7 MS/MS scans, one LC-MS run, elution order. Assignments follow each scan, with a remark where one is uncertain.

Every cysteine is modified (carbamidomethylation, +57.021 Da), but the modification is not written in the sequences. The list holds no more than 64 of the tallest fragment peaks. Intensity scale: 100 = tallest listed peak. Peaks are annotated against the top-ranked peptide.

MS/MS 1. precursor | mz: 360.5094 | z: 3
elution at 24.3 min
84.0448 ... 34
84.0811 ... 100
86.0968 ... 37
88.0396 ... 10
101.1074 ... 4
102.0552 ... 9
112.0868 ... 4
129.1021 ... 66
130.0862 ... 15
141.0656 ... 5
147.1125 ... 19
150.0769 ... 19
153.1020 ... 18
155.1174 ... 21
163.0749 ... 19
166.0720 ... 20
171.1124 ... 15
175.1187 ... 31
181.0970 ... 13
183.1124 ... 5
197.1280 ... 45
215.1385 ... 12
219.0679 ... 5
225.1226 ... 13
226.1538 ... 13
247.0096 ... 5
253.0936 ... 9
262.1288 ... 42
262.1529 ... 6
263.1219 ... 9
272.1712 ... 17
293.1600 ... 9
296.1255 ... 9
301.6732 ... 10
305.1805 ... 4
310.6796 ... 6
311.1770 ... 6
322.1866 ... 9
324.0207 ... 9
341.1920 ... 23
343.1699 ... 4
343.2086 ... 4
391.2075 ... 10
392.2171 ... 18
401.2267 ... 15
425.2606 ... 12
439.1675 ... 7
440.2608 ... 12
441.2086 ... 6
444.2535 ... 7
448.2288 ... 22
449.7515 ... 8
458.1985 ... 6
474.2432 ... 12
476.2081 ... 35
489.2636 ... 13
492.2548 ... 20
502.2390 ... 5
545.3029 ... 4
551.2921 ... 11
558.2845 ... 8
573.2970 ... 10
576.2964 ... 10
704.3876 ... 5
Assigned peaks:
| m/z | ion |
|---|---|
| 84.0811 | immonium K-NH3 |
| 129.1021 | y1-H2O |
| 147.1125 | y1 |
| 392.2171 | y4 |
| 130.0862 | y1-NH3 |
| 401.2267 | y8^2 |
| 181.0970 | b2-H3PO4 |
| 489.2636 | y5 |
| 576.2964 | y6 |
| 296.1255 | b5^2 |
| 558.2845 | y6-H2O |
| 449.7515 | y9^2 |
| 458.1985 | b9-H2O^2 |
| 704.3876 | y7 |
| 305.1805 | y3 |
| 101.1074 | immonium K |
Peptide: T[+79.9663]PPKSPSSAK [low]; alternatively T[+79.9663]PPKSPSASK [very low]

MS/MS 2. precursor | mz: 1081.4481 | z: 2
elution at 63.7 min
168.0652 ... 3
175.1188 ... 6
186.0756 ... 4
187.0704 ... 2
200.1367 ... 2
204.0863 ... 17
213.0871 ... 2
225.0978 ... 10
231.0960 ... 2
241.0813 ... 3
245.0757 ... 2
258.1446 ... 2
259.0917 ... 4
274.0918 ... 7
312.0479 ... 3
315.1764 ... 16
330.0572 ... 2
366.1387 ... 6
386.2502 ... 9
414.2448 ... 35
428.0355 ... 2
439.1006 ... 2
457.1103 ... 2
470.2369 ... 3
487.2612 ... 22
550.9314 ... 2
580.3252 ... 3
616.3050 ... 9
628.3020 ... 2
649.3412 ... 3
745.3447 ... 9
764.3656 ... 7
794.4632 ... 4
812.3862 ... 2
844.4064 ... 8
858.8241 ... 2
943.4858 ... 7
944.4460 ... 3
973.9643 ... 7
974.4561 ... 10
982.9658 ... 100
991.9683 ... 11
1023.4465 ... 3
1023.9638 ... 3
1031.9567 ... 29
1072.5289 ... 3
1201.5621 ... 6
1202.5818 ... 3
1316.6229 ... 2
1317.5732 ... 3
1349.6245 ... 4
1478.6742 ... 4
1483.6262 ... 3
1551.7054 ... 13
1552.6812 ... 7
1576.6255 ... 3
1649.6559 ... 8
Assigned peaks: no ion series assigned
Peptide: no reliable match

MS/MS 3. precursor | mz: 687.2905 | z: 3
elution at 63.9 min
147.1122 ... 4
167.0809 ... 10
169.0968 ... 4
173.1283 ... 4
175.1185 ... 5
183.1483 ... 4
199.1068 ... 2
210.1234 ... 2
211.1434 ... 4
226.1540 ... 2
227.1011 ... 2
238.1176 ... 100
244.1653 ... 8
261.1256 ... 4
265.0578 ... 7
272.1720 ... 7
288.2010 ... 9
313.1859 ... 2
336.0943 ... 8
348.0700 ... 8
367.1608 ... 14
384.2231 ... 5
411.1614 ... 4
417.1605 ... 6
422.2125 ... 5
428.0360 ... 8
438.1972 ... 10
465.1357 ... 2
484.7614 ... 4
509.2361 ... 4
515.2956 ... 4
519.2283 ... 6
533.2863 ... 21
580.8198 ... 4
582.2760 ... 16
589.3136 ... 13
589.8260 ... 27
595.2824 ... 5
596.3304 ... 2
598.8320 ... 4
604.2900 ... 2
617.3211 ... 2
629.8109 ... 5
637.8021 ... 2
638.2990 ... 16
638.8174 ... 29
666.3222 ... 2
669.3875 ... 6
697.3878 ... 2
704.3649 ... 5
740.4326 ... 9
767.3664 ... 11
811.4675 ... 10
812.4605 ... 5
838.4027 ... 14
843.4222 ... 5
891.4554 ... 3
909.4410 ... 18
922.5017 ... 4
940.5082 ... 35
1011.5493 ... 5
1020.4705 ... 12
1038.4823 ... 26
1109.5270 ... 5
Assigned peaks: no ion series assigned
Peptide: no confident match

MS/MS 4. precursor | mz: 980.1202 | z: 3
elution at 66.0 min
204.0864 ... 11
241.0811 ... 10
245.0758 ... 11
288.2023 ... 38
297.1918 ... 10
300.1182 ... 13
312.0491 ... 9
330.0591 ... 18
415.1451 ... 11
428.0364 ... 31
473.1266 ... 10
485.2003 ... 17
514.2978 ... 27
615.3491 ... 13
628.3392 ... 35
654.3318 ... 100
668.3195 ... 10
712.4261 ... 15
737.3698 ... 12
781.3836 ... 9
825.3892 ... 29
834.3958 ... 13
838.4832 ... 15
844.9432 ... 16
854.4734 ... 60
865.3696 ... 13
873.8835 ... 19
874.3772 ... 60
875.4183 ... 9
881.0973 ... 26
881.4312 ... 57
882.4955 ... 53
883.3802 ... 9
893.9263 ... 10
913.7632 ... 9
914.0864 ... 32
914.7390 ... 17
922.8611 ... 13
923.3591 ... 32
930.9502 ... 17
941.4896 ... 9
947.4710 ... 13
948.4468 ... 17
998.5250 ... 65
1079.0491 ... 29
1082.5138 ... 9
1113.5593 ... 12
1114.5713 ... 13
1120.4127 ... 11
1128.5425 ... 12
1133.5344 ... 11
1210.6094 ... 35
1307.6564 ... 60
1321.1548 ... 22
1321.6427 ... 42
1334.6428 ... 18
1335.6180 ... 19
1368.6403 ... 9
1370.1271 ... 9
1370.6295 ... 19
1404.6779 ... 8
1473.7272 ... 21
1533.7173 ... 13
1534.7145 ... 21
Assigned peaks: no ion series assigned
Peptide: unidentified

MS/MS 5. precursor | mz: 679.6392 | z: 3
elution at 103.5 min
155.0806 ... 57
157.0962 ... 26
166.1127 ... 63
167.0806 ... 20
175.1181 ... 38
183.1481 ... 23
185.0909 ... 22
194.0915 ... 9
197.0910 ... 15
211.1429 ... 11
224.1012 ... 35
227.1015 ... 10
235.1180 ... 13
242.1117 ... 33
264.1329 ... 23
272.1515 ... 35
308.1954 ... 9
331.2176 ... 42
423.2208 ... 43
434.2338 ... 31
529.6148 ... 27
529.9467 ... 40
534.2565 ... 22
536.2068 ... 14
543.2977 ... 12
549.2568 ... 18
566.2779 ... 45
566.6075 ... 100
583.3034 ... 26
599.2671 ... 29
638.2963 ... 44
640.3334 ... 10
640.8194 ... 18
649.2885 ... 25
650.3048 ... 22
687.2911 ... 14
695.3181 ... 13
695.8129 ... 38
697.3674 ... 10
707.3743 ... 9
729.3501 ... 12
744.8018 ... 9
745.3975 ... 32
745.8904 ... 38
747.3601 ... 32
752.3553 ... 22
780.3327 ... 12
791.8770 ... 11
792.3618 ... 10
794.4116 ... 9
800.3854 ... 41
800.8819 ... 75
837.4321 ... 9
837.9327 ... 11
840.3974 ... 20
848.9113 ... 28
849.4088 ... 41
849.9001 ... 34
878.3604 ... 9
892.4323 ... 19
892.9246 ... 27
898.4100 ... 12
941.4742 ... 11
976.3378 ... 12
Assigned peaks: no ion series assigned
Peptide: unknown

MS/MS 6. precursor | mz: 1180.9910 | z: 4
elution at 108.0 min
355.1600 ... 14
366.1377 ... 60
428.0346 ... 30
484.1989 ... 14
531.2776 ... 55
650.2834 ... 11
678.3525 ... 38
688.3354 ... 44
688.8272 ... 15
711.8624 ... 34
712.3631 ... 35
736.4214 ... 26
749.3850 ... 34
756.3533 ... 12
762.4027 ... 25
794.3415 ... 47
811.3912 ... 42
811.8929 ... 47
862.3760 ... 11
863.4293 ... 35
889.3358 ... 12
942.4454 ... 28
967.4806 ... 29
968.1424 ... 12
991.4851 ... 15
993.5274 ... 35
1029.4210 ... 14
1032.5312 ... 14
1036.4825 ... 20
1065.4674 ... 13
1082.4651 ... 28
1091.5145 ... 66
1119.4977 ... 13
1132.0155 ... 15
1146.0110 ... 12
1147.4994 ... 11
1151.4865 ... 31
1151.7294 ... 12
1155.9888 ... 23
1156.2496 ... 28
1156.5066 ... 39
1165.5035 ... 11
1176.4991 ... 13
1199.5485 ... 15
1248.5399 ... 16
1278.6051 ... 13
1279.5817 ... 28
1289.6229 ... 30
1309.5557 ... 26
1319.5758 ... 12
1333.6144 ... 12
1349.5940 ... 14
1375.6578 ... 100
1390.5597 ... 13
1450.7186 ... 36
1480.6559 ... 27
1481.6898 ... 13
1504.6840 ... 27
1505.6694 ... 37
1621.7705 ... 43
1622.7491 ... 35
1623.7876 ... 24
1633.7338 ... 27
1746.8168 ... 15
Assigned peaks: no ion series assigned
Peptide: none found

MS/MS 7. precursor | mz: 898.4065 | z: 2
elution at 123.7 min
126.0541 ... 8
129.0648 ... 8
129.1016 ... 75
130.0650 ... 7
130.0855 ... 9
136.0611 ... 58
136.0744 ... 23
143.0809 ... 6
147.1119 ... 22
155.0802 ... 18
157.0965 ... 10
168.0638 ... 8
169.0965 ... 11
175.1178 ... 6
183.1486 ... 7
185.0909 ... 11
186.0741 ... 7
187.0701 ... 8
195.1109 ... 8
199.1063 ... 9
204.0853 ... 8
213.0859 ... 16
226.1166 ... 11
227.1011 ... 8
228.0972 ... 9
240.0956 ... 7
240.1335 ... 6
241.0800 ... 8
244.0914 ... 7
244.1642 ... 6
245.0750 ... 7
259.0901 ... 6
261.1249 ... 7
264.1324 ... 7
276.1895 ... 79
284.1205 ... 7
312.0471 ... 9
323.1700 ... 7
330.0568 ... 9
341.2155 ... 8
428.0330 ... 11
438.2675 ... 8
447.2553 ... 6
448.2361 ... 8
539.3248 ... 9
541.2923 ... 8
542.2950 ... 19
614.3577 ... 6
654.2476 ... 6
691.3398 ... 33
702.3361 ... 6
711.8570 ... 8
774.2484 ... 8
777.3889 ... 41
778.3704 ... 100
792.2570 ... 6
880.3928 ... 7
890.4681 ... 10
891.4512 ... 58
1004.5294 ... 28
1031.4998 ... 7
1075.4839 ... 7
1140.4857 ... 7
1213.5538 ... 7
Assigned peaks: no ion series assigned
Peptide: no reliable match

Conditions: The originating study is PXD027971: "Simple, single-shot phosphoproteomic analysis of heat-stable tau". Species listed for the study: Macaca mulatta and Rattus norvegicus. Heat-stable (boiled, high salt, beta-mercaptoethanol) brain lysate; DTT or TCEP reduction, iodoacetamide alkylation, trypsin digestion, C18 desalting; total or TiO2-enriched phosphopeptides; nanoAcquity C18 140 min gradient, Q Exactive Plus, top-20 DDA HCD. Sample conditions: material: dorsolateral prefrontal cortex; time: 28.6 years of age; age group: aged; extract: heat-stable fraction, TiO2 phosphopeptide enrichment. Proteins were cut into peptides with trypsin.